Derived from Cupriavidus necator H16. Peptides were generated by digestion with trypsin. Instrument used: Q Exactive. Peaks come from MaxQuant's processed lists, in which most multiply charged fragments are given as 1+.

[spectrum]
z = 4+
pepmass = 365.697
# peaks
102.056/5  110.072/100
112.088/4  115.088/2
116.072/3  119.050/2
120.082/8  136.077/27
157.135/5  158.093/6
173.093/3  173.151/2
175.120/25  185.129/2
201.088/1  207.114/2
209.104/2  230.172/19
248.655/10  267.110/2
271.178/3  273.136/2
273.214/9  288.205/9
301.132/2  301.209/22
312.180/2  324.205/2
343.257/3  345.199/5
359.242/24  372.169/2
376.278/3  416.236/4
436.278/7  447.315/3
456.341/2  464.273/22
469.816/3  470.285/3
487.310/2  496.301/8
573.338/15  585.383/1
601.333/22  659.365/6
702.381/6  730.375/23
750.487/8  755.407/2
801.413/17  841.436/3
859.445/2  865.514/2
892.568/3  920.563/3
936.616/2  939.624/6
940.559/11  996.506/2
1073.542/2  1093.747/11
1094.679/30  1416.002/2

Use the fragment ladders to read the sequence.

For precursor m/z 365.697 and charge 4+: neutral mass 1458.759 Da.

y series | from C-terminus | start H2O + H+ (19.018):
y1 175.120: +156.102 = R
y2 288.205: +113.085 = L/I
y3 359.242: +71.037 = A
y4 496.301: +137.059 = H
y5 659.365: +163.064 = Y
y7 859.445: +200.080 = a gap that may be A + E (this step gives no order)
y8 996.506: +137.061 = H
Last y ion to whole peptide (MH+): 463.26 = a gap that may be A + Y, or F + S, or H + P, after taking off the terminal +229.16 (this step gives no order)

b series, read from the N-terminus, beginning at a proton (1.007):
b1 301.209: +300.202 = A with the terminal +229.16
b2 464.273: +163.064 = Y
b3 601.333: +137.060 = H
b4 730.375: +129.042 = E
b5 801.413: +71.038 = A

The matching sequence is [+229.1629]-AYHEAYHALR, which has a calculated mass of 1458.757 Da. The mass differences alone cannot distinguish L from I.

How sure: 0.99
What each peak is:
imm. E: 102.056
imm. H: 110.072
imm. R-NH3: 112.088
imm. Y: 136.077
int(AL-CO): 157.135
y1-NH3+: 158.093
int(EA-CO): 173.093
y1+: 175.120
int(AL): 185.129
int(EA): 201.088
int(HA): 209.104
tag ion: 230.172
y4++: 248.655
int(HE): 267.110
y2-NH3+: 271.178
int(YH-CO): 273.136
a1+: 273.214
y2+: 288.205
int(YH): 301.132
b1+: 301.209
y3+: 359.242
int(AYH): 372.169
a2+: 436.278
b2+: 464.273
y4+: 496.301
a3+: 573.338
b3+: 601.333
y5+: 659.365
a4+: 702.381
b4+: 730.375
b5+: 801.413
y7-H2O+: 841.436
y7+: 859.445
y8+: 996.506